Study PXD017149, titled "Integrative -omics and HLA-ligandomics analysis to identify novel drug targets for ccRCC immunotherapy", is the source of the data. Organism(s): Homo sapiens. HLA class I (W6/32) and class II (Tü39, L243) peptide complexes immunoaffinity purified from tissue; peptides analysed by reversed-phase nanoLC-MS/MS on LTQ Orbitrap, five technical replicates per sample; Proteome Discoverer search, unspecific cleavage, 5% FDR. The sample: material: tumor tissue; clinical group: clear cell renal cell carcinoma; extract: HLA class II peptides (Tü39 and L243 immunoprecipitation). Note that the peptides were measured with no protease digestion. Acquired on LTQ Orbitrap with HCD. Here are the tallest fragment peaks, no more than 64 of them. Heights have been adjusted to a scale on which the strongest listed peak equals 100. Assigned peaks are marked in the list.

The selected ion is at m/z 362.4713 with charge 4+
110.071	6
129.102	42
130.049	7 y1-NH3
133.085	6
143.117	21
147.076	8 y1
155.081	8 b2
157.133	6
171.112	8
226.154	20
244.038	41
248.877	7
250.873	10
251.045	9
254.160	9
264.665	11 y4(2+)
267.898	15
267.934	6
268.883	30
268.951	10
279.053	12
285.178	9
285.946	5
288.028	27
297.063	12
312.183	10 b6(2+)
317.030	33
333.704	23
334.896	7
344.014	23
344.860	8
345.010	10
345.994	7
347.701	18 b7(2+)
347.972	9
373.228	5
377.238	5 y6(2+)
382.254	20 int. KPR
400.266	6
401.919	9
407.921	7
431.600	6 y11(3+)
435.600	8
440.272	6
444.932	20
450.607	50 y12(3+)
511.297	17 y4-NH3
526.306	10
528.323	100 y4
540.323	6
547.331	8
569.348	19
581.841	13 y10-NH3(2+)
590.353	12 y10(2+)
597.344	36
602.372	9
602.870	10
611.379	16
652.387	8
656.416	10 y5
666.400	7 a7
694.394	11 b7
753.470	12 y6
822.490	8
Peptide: PGLARQAPKPRKQ (confident, 99%)
PTMs: none
Molecular formula: C63H111N23O16
Calculated mass: 1445.8579 Da
Share of listed intensity explained: 34%
Cleavages seen: 8 of 12
From protein: Dermcidin (DCD, P81605)
Position in protein: 49-61
Protein's organism: Homo sapiens
Precursor neutral mass: 1445.856 Da